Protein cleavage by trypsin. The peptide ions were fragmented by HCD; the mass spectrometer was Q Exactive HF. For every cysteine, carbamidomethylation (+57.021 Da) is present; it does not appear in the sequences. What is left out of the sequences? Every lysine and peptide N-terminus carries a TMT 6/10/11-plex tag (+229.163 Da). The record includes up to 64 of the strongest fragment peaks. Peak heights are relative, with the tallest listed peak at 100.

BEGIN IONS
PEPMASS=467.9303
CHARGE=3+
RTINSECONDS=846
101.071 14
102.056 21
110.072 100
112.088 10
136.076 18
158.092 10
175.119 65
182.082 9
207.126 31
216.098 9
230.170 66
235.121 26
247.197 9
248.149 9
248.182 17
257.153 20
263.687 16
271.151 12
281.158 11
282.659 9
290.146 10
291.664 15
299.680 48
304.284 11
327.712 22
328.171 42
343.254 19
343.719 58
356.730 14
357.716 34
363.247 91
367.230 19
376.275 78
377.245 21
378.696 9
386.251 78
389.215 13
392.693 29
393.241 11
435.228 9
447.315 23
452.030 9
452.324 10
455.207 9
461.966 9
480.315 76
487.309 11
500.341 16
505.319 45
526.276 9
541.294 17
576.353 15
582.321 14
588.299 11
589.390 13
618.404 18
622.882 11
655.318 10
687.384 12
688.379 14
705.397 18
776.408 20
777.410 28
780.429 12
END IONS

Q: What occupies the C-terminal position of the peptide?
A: Lysine (K)

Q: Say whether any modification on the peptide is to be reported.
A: Nope.

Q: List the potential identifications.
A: SSHNELEK
Assignment confidence: confident, 98%

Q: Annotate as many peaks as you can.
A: Imm-E 102.056, Imm-H 110.072, whole tag 230.170, b3 2+ 271.151, b4 2+ 328.171, y1 376.275, b5 2+ 392.693, y2-H2O 487.309, y2 505.319, b3 541.294, y3 618.404

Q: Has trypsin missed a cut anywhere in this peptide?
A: None.

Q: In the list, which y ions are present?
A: y1, y2 and y3.

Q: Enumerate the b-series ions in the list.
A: b3, b4 and b5.